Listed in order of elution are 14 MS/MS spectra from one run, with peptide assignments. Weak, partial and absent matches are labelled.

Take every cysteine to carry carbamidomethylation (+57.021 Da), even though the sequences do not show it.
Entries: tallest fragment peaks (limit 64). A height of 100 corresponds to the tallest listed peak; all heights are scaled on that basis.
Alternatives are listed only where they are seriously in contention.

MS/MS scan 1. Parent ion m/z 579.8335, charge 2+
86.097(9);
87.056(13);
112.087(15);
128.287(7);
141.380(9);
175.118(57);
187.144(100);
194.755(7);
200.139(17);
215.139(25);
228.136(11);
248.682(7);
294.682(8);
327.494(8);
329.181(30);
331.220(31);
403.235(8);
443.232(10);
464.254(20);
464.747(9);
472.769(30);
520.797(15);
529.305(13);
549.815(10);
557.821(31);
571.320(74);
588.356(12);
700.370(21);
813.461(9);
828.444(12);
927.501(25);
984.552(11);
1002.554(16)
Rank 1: TLNIEKERR
Confidence: 99%
Fragment ions: 86.097 is Imm-L/I; 87.056 is Imm-N; 112.087 is Imm-R-NH3; 175.118 is y1; 187.144 is a2; 200.139 is internal-LN-CO; 215.139 is b2; 228.136 is internal-LN; 294.682 is y4^2; 329.181 is b3; 331.220 is y2; 443.232 is y3-NH3; 464.254 is y7-NH3^2; 472.769 is y7^2; 520.797 is y8-NH3^2; 529.305 is y8^2; 588.356 is y4; 700.370 is y5-NH3; 813.461 is y6-NH3; 828.444 is b7; 927.501 is y7-NH3; 984.552 is b8

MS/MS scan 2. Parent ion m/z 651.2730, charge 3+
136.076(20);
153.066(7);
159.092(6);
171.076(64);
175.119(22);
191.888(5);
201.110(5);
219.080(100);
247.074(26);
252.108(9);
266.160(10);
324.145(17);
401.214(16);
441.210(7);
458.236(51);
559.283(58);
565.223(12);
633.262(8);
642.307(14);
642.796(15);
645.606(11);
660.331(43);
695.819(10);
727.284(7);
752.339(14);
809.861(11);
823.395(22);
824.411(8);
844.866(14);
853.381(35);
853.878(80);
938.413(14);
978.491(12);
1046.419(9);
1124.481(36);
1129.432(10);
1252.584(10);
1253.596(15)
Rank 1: DMSDNHKGEDYTTGPER
Confidence: 99%
Fragment ions: 136.076 is Imm-Y; 175.119 is y1; 201.110 is y3^2; 219.080 is a2; 247.074 is b2; 252.108 is internal-NH; 266.160 is internal-HK; 401.214 is y3; 441.210 is y4-NH3; 458.236 is y4; 559.283 is y5; 565.223 is b10^2; 645.606 is prec-NH3^3; 660.331 is y6; 752.339 is y13^2; 809.861 is y14^2; 823.395 is y7; 844.866 is y15-NH3^2; 853.381 is y15^2; 938.413 is y8; 1124.481 is y10; 1129.432 is b10; 1252.584 is y11; 1253.596 is y11 iso1

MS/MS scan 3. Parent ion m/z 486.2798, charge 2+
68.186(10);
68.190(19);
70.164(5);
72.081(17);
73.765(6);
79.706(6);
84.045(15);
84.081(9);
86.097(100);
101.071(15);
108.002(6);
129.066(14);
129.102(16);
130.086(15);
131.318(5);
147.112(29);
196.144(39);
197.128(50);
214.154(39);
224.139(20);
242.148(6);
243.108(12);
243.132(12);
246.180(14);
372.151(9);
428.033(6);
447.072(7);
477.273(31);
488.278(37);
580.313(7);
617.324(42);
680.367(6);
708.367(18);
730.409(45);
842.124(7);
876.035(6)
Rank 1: QILENQVK
Confidence: 99%
Fragment ions: 72.081 is Imm-V; 84.045 is Imm-E-H2O; 84.081 is Imm-K-NH3; 86.097 is Imm-L/I; 101.071 is a1; 129.102 is y1-H2O; 130.086 is y1-NH3; 147.112 is y1; 214.154 is a2; 224.139 is b2-H2O; 242.148 is b2; 243.108 is internal-NQ; 243.132 is internal-LE; 246.180 is y2; 372.151 is internal-ENQ; 477.273 is prec-H2O^2; 488.278 is y4; 580.313 is b5-H2O; 617.324 is y5; 708.367 is b6-H2O; 730.409 is y6

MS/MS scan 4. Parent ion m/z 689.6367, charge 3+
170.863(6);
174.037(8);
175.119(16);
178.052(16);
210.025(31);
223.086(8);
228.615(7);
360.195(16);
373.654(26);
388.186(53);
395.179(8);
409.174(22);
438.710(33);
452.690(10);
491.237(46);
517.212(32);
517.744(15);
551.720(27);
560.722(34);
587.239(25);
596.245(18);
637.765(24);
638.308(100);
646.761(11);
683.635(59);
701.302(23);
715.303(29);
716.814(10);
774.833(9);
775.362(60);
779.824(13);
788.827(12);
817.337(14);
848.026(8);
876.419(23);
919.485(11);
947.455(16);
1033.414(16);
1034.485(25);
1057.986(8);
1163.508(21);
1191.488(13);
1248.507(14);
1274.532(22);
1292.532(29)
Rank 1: YCRHEASESATHFMGQR
Confidence: 99%
Fragment ions: 175.119 is y1; 360.195 is y3; 373.654 is b5^2; 388.186 is y6^2; 409.174 is b6^2; 438.710 is y7^2; 452.690 is b7^2; 491.237 is y4; 517.212 is b8^2; 517.744 is y9^2; 551.720 is b9-H2O^2; 560.722 is b9^2; 587.239 is b10-H2O^2; 596.245 is b10^2; 637.765 is b11-H2O^2; 638.308 is y5; 646.761 is b11^2; 683.635 is prec-H2O^3; 715.303 is b12^2; 716.814 is y13-H2O^2; 775.362 is y6; 779.824 is b13-H2O^2; 788.827 is b13^2; 817.337 is b6; 876.419 is y7; 947.455 is y8; 1033.414 is b8; 1034.485 is y9; 1163.508 is y10; 1191.488 is b10; 1274.532 is b11-H2O; 1292.532 is b11

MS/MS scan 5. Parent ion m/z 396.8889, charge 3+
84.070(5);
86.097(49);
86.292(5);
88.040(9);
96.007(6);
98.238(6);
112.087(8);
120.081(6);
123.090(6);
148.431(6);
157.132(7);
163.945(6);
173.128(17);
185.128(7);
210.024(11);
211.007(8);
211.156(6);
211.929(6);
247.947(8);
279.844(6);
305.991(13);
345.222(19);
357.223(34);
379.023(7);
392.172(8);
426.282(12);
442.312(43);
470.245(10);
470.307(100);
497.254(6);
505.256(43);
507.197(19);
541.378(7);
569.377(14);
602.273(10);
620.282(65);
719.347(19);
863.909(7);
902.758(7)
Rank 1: RVTIVDCGRL
Confidence: 99%
Fragment ions: 86.097 is Imm-L/I; 88.040 is Imm-D; 112.087 is Imm-R-NH3; 120.081 is b2-NH3^2; 345.222 is y3; 357.223 is b3; 442.312 is a4; 470.307 is b4; 505.256 is y4; 541.378 is a5; 569.377 is b5; 602.273 is y5-H2O; 620.282 is y5; 719.347 is y6

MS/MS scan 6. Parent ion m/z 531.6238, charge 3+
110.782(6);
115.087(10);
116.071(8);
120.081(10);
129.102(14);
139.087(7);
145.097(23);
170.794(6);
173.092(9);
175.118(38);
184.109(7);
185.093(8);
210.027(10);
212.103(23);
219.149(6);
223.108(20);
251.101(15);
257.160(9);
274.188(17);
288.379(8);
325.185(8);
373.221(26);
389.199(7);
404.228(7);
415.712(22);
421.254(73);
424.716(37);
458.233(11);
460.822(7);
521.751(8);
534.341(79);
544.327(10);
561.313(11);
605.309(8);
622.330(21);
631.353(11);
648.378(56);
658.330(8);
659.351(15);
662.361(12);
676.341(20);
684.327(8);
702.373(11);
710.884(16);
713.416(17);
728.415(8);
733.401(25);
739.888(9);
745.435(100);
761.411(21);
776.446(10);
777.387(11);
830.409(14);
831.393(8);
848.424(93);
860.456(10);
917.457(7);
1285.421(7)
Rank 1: ATERFKDPNLFVR
Confidence: 99%
Taxon: Trypanosoma cruzi
Fragment ions: 120.081 is Imm-F; 145.097 is a2; 173.092 is b2; 175.118 is y1; 184.109 is internal-PN-CO; 212.103 is internal-PN; 257.160 is y2-NH3; 274.188 is y2; 325.185 is internal-PNL; 373.221 is y6^2; 404.228 is y3-NH3; 415.712 is b7-H2O^2; 421.254 is y3; 424.716 is b7^2; 458.233 is b4; 521.751 is b9-NH3^2; 534.341 is y4; 561.313 is internal-ERFK; 605.309 is b5; 631.353 is y5-NH3; 648.378 is y5; 702.373 is y11-NH3^2; 710.884 is y11^2; 728.415 is y6-NH3; 733.401 is b6; 745.435 is y6; 761.411 is y12^2; 830.409 is b7-H2O; 831.393 is b7-NH3; 848.424 is b7; 860.456 is y7

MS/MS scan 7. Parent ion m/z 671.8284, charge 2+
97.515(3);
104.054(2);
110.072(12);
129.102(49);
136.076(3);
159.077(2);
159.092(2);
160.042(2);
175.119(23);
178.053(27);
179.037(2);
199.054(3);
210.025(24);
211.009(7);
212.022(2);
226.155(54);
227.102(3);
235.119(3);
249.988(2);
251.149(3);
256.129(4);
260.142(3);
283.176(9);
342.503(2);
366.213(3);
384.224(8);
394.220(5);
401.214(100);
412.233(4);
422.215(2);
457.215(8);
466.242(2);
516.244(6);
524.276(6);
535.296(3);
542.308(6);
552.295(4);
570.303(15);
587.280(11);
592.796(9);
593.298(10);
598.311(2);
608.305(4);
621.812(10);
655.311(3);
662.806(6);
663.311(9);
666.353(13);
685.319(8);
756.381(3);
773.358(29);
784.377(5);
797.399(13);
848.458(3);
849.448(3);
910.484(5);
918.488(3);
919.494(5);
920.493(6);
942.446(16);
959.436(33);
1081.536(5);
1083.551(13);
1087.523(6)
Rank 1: TGPKWWADPER
Confidence: 99%
Taxon: Trypanosoma cruzi
Fragment ions: 159.077 is b2; 159.092 is Imm-W; 175.119 is y1; 226.155 is internal-PK; 227.102 is internal-PE; 256.129 is b3; 283.176 is internal-GPK; 366.213 is b4-H2O; 384.224 is b4; 401.214 is y3; 412.233 is internal-PKW; 516.244 is y4; 542.308 is a5; 552.295 is b5-H2O; 570.303 is b5; 587.280 is y5; 592.796 is y9^2; 593.298 is y9^2 iso1; 598.311 is internal-PKWW; 663.311 is prec-NH3^2; 756.381 is b6; 773.358 is y6; 784.377 is internal-PKWWAD; 942.446 is b8; 959.436 is y7; 1087.523 is y8

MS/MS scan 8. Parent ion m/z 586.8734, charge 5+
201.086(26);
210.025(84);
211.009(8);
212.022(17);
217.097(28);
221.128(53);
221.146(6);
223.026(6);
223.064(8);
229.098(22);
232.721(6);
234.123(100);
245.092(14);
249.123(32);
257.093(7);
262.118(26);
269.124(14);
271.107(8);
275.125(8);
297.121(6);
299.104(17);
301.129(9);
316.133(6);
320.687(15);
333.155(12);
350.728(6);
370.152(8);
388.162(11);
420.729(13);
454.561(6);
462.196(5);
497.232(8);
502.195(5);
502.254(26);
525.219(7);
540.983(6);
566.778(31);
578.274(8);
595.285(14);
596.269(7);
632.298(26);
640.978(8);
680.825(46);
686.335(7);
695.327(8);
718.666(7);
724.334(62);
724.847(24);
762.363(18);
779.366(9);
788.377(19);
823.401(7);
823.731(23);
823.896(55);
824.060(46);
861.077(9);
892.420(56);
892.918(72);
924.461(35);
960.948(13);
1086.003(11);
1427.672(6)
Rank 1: NFAEGGAISYHHAQSPMEYAEATHRR
Confidence: 99%
Fragment ions: 201.086 is internal-AE; 234.123 is a2; 245.092 is b2-NH3; 262.118 is b2; 275.125 is internal-HH; 301.129 is internal-YH; 316.133 is b3-NH3; 320.687 is y5^2; 333.155 is b3; 370.152 is internal-SYH-H2O; 388.162 is internal-SYH; 420.729 is y7^2; 462.196 is b4; 502.195 is b5-NH3; 502.254 is y8^2; 525.219 is internal-SYHH; 566.778 is y9^2; 595.285 is y15^3; 632.298 is y10^2; 640.978 is y16^3; 680.825 is y11^2; 695.327 is y17^3; 724.334 is y12^2; 779.366 is y13-H2O^2; 788.377 is y13^2; 823.401 is y7-NH3; 823.731 is y22^3; 823.896 is y14^2; 824.060 is y22^3 iso1; 892.420 is y15^2; 892.918 is y15^2 iso1; 960.948 is y16^2; 1086.003 is y18^2

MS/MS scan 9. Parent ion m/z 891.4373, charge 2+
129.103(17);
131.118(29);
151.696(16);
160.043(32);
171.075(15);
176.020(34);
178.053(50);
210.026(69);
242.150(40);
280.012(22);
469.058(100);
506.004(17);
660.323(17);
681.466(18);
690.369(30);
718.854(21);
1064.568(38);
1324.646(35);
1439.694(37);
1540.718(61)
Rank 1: LQTDMEFNLSHYKR
Confidence: 90%
Fragment ions: 242.150 is b2; 690.369 is y5; 1064.568 is y8; 1324.646 is y10; 1540.718 is y12

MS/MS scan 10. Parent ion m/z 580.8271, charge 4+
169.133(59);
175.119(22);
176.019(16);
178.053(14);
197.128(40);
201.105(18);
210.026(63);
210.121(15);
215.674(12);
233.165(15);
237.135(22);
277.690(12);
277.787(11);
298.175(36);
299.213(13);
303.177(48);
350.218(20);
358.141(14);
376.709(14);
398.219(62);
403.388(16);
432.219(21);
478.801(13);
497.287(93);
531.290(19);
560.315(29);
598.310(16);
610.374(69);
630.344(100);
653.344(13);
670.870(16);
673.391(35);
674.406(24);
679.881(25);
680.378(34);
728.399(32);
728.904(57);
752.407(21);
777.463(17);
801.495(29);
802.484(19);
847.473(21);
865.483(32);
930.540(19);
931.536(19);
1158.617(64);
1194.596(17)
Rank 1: LFHVIPGTPVTPMEKLKEQR
Confidence: 99%
Fragment ions: 169.133 is internal-PV-CO; 175.119 is y1; 197.128 is internal-PV; 233.165 is a2; 237.135 is internal-HV; 298.175 is internal-TPV; 303.177 is y2; 350.218 is internal-HVI; 358.141 is internal-PME; 398.219 is b3; 432.219 is y3; 497.287 is b4; 531.290 is y8^2; 560.315 is y4; 610.374 is b5; 630.344 is y10^2; 670.870 is y11-H2O^2; 673.391 is y5; 679.881 is y11^2; 680.378 is y11^2 iso1; 728.399 is y12^2; 728.904 is y12^2 iso1; 801.495 is y6; 847.473 is b8-H2O; 865.483 is b8; 930.540 is y7; 931.536 is y7 iso1; 1158.617 is y9

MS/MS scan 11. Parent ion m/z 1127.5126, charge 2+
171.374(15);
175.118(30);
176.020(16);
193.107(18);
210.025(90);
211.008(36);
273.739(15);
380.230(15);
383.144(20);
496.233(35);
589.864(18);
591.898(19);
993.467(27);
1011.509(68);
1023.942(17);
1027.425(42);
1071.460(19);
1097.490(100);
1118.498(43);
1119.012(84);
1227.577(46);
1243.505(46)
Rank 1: HMNLWETDTDASNNRFFR
Confidence: 90%
Fragment ions: 175.118 is y1; 383.144 is b3; 496.233 is b4; 993.467 is y16^2; 1011.509 is y8; 1027.425 is b8; 1118.498 is prec-H2O^2; 1227.577 is y10; 1243.505 is b10

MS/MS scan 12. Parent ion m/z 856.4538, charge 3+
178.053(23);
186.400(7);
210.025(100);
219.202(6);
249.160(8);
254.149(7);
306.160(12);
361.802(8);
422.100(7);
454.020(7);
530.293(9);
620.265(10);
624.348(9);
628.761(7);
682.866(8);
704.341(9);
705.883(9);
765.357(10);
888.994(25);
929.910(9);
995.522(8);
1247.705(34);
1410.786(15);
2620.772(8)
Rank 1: LYTSYYPGVLYPNQLVQHKQR
Confidence: 60%
Next best: something else 40%
Fragment ions: 249.160 is a2; 254.149 is internal-PGV; 530.293 is internal-PGVLY; 624.348 is y10^2; 705.883 is y11^2; 888.994 is y15^2; 1247.705 is y10; 1410.786 is y11

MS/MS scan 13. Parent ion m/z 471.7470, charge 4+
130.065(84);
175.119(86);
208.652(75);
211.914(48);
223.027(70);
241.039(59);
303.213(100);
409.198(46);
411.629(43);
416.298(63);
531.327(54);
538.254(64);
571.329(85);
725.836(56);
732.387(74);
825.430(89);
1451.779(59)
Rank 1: HPWFDRQWSLDLKR
Confidence: 90%
Fragment ions: 175.119 is y1; 208.652 is y3^2; 303.213 is y2; 416.298 is y3; 531.327 is y4; 725.836 is b11-H2O^2; 732.387 is y11^2; 825.430 is y12^2

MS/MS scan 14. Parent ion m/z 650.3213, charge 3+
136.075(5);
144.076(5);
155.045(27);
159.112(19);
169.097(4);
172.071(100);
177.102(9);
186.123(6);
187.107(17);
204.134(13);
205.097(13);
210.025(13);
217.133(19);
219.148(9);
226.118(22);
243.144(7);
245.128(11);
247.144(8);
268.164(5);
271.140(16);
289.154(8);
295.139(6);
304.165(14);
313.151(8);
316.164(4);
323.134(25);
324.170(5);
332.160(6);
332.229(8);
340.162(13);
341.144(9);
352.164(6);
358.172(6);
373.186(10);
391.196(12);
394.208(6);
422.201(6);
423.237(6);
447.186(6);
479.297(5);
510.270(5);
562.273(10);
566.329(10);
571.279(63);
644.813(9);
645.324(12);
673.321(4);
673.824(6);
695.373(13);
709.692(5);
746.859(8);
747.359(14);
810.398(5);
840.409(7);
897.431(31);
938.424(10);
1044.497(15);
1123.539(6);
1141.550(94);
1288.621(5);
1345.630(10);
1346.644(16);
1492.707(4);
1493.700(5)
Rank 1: GNVSVFGFPFSDESFKGK
Confidence: 99%
Taxon: Trypanosoma cruzi
Fragment ions: 144.076 is a2; 155.045 is b2-NH3; 172.071 is b2; 177.102 is internal-FG-CO; 186.123 is y2-H2O; 187.107 is y2-NH3; 204.134 is y2; 205.097 is internal-FG; 217.133 is internal-FP-CO; 219.148 is internal-VF-CO; 243.144 is a3; 245.128 is internal-FP; 247.144 is internal-VF; 271.140 is b3; 304.165 is internal-VFG; 332.160 is internal-PFS; 332.229 is y3; 340.162 is b4-H2O; 341.144 is b4-NH3; 352.164 is internal-FGF; 358.172 is b4; 391.196 is internal-SVFG; 447.186 is internal-PFSD; 479.297 is y4; 562.273 is y10-H2O^2; 566.329 is y5; 571.279 is y10^2; 644.813 is y11^2; 673.321 is y12^2; 673.824 is y12^2 iso1; 695.373 is y6; 746.859 is y13^2; 810.398 is y7; 897.431 is y8; 1044.497 is y9; 1123.539 is y10-H2O; 1141.550 is y10; 1288.621 is y11; 1345.630 is y12; 1492.707 is y13; 1493.700 is y13 iso1

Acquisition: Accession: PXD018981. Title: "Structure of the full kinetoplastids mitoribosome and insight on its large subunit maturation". The study's record names Leishmania tarentolae and Trypanosoma cruzi cruzi. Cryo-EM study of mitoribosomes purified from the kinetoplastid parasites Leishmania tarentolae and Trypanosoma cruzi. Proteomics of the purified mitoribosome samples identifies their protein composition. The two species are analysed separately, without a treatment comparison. Enzyme used for proteolysis: trypsin. MS/MS acquired on Q Exactive.